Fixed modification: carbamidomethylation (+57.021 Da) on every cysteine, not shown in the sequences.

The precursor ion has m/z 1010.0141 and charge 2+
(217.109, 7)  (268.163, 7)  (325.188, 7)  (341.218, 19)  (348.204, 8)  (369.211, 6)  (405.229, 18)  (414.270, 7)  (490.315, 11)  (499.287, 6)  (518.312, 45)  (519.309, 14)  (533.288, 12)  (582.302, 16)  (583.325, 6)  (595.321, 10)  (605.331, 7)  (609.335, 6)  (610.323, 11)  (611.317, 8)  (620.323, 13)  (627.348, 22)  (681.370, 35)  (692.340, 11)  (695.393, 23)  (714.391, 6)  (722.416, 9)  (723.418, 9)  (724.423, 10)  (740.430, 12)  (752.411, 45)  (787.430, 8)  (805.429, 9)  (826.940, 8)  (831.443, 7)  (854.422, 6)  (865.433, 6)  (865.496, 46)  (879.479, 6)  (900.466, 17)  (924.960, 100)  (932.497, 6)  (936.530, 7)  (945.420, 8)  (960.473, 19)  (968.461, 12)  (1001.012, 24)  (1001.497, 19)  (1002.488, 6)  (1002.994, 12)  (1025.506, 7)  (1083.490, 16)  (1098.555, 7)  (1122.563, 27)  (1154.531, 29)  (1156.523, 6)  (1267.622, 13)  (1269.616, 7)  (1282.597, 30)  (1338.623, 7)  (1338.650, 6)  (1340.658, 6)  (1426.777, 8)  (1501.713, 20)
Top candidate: VAPHLYAIADNAYSNMLR 99%
Chemical formula: C90H139N25O26S | Share of listed intensity explained: 58% | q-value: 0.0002 | Precursor neutral mass: 2018.014 Da
Peaks accounted for: 924.960 = y16++ | 865.496 = b8+ | 518.312 = b5+ | 752.411 = b7+ | 681.370 = b6+ | 1154.531 = y10+ | 1001.012 = precursor-H2O++ | 695.393 = internal PHLYAI | 1501.713 = y13+ | 1001.497 = precursor-NH3++ | 960.473 = y17++ | 405.229 = b4+ | 582.302 = internal PHLYA | 1083.490 = y9+ | 620.323 = y5+ | 1267.622 = y11+ | 968.461 = y8+ | 533.288 = y4+ | 490.315 = a5+ | 348.204 = internal PHL | 936.530 = b9+ | 268.163 = b3+ | 854.422 = y7+ | 1338.650 = y12+

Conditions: The biological material was derived from Adineta vaga. The sample: material: whole animal soluble protein extract. Proteolytic enzyme: trypsin. The mass spectrometer was timsTOF Pro.